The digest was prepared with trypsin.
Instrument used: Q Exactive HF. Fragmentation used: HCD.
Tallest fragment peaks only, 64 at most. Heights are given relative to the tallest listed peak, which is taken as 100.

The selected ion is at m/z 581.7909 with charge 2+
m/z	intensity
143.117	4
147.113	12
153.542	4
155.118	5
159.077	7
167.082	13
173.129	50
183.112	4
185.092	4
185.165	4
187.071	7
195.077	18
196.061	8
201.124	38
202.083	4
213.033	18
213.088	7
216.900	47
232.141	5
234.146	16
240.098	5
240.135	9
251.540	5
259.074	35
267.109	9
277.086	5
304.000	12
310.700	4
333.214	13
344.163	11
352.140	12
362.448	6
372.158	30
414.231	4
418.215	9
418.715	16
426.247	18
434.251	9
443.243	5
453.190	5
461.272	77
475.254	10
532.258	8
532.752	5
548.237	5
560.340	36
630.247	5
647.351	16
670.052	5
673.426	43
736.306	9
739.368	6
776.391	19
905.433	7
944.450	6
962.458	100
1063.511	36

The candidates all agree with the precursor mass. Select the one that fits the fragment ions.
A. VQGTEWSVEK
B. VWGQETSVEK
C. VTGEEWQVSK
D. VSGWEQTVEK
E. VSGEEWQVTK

Chosen: C (VTGEEWQVSK). The counts of b and y ions that match are 3 for A, 3 for B, 11 for C, 3 for D and 3 for E.

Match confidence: 99%
Annotated peaks: 962.458 (y8) | 461.272 (y4) | 173.129 (a2) | 201.124 (b2) | 1063.511 (y9) | 776.391 (y6) | 647.351 (y5) | 234.146 (y2) | 333.214 (y3) | 147.113 (y1) | 240.135 (b3-18) | 532.258 (y9^2) | 159.077 (int TG) | 905.433 (y7) | 187.071 (int GE) | 944.450 (y8-18) | 183.112 (b2-18)